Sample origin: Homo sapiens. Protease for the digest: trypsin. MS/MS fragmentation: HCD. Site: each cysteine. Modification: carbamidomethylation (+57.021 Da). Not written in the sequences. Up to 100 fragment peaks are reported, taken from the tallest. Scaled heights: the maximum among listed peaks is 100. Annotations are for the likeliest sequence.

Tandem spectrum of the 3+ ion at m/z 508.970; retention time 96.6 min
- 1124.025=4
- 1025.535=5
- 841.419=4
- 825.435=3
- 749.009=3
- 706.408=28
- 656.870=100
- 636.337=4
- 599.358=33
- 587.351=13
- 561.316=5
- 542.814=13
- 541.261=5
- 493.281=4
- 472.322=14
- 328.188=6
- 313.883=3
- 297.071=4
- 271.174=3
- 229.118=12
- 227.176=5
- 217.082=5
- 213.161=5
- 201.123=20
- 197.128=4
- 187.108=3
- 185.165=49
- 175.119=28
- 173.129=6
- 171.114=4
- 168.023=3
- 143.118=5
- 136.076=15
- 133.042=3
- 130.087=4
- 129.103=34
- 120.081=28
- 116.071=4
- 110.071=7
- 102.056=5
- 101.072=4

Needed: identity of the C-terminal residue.
Arginine, symbol R.

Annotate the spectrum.
175.119: y1
472.322: y4
587.351: y5
493.281: y8^2
542.814: y9^2
599.358: y10^2
656.870: y11^2
706.408: y12^2
213.161: b2
328.188: b3
271.174: y2-NH3
185.165: a2
201.123: int. DL-CO
227.176: int. LI
229.118: int. DL
101.072: Imm-Q

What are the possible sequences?
1. LVDLVNQRDALIR | high